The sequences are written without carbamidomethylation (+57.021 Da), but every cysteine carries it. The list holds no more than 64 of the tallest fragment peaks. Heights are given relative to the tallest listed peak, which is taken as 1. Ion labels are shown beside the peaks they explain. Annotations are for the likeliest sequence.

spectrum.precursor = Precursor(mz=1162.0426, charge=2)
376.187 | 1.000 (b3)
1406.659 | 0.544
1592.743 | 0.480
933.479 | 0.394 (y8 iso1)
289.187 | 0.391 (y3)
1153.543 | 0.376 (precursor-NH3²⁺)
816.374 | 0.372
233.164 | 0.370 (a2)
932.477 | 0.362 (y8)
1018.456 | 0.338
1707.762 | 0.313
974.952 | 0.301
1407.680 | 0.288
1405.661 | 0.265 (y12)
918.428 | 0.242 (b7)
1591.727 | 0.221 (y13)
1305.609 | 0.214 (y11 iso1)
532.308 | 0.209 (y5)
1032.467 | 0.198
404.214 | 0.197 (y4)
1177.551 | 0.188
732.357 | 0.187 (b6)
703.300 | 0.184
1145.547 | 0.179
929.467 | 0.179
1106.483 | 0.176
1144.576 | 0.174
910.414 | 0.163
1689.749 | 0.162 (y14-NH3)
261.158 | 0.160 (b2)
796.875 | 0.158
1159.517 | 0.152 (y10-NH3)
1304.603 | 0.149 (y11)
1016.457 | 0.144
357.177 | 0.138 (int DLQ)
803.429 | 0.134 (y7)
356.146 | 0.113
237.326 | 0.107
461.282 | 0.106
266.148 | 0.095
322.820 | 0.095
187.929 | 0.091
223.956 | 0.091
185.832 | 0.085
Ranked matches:
  IFDLQDWTQEDERDKDAAK	99%
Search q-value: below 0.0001
Protein match: Succinate--CoA ligase [ADP-forming] subunit beta, mitochondrial (SUCLA2, Q9P2R7)
Organism: Homo sapiens
Order not shown by the fragments: I1-F2, L4-D6, Q9-D11, R13-D14, A17-K19

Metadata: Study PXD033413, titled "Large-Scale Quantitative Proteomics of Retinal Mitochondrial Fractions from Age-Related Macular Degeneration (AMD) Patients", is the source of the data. The sample derives from Homo sapiens. The sample: material: retinal pigment epithelium, organelle-enriched fraction; clinical group: early AMD (Minnesota Grading System stage 2). The protein sample was treated with trypsin for digestion. Instrument = Orbitrap Fusion Lumos.